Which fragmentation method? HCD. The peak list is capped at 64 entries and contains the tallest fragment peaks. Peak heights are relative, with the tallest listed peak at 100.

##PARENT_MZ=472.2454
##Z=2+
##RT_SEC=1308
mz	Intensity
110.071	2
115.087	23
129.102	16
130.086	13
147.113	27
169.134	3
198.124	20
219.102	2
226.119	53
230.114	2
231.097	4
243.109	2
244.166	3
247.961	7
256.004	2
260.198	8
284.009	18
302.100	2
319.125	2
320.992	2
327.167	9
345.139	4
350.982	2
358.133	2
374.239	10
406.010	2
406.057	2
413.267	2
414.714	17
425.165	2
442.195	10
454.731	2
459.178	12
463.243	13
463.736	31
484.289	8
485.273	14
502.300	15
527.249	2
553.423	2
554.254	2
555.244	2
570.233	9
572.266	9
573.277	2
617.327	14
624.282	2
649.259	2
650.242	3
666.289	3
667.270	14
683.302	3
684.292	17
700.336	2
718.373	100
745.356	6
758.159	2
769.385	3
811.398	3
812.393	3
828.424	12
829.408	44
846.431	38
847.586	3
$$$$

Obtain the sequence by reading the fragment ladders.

With m/z 472.2454 and charge 2+, the precursor has a neutral mass of 942.476 Da.

y series, C-terminal end first, starting from the mass of water plus a proton (19.018):
y1 147.113: +128.095 = K
y2 260.198: +113.085 = L/I
y3 374.239: +114.041 = N
y4 502.300: +128.061 = Q
y5 617.327: +115.027 = D
y6 718.373: +101.046 = T
y7 846.431: +128.058 = Q
MH+ exceeds the last y ion by 97.05, corresponding to P

From a start of one proton (1.007), the b ions read from the N-terminal end:
b2 226.119: +225.112 = a mass that would fit P + Q
b3 327.167: +101.048 = T
b4 442.195: +115.028 = D
b6 684.292: +242.097 = a mass that would fit N + Q
Beyond the last b ion, up to the whole peptide (MH+, less water): 241.18 = a mass that would fit K + L/I

The matched peptide is PQTDQNIK, calculated mass 942.477 Da. The mass differences alone cannot distinguish L from I.

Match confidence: confident, 99%
Annotated peaks:
* 147.113 = y1
* 260.198 = y2
* 374.239 = y3
* 502.300 = y4
* 617.327 = y5
* 718.373 = y6
* 846.431 = y7
* 226.119 = b2
* 327.167 = b3
* 442.195 = b4
* 684.292 = b6
* 129.102 = y1-H2O
* 130.086 = y1-NH3
* 484.289 = y4-H2O
* 485.273 = y4-NH3
* 828.424 = y7-H2O
* 829.408 = y7-NH3
* 414.714 = y7-H2O^2+
* 425.165 = b4-NH3
* 666.289 = b6-H2O
* 667.270 = b6-NH3
* 198.124 = a2
* 463.243 = prec-H2O^2+
* 463.736 = prec-NH3^2+
* 230.114 = internal QT
* 243.109 = internal QN
* 345.139 = internal QTD